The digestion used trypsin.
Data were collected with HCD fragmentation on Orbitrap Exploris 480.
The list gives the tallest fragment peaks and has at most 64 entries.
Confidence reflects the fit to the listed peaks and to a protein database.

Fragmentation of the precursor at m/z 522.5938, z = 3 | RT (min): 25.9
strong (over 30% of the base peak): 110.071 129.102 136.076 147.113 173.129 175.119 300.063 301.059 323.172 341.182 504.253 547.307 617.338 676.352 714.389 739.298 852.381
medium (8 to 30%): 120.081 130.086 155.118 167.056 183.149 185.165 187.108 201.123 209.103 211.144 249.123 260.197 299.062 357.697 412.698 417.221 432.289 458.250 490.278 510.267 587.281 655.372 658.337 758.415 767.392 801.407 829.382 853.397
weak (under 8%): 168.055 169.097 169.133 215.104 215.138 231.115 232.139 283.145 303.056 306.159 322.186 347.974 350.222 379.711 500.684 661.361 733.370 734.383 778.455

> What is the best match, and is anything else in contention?
VDGHTDNLPLSGQGR (confident)

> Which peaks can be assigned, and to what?
175.119,y1
232.139,y2
417.221,y4
504.253,y5
617.338,y6
714.389,y7
357.697,y7^2
676.352,y13^2
215.104,b2
739.298,b7
852.381,b8
187.108,a2
110.071,imm H

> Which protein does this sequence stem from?
OmpA/MotB domain protein (Pden_1404, A1B1W1), residues 386 to 400.